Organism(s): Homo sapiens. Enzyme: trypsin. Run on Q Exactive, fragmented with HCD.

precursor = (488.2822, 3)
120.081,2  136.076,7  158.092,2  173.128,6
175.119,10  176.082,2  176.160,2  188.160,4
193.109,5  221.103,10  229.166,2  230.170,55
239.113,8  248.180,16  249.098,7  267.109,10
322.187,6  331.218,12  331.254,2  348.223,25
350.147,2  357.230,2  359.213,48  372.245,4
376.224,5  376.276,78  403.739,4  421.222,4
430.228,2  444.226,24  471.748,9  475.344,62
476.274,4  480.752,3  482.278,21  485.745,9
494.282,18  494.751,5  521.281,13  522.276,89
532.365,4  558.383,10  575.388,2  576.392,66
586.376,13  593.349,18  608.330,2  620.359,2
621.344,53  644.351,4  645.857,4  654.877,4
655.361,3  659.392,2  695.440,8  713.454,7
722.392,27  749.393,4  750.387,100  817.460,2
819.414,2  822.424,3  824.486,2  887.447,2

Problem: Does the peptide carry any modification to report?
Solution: Yes, list a TMT 6/10/11-plex tag on the N-terminus and a TMT 6/10/11-plex tag on K8.

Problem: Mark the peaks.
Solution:
  376.276 y1 +K[TMT6plex]
  475.344 y2 +V
  576.392 y3 +T
  713.454 y4 +H
  357.230 y4^2
  359.213 b1 +[TMT6plex]-E
  522.276 b2 +Y
  621.344 b3 +V
  750.387 b4 +E
  887.447 b5 +H
  444.226 b5^2
  494.751 b6^2 +T
  558.383 y3-H2O
  695.440 y4-H2O
  348.223 y4-H2O^2
  824.486 y5-H2O
  485.745 b6-H2O^2
  331.218 a1
  494.282 a2
  593.349 a3
  722.392 a4
  482.278 precursor-H2O^3
  221.103 int. HT-H2O
  239.113 int. HT
  249.098 int. EH-H2O
  267.109 int. EH
  136.076 immonium Y
  230.170 tag ion

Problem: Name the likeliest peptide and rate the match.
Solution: [TMT6plex]-EYVEHTVK[TMT6plex] 99%

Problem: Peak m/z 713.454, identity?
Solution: Peak at m/z 713.454, assigned y4: the last 4 residues (HTVK), charge 1+.

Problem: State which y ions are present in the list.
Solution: y1, y2, y3 and y4.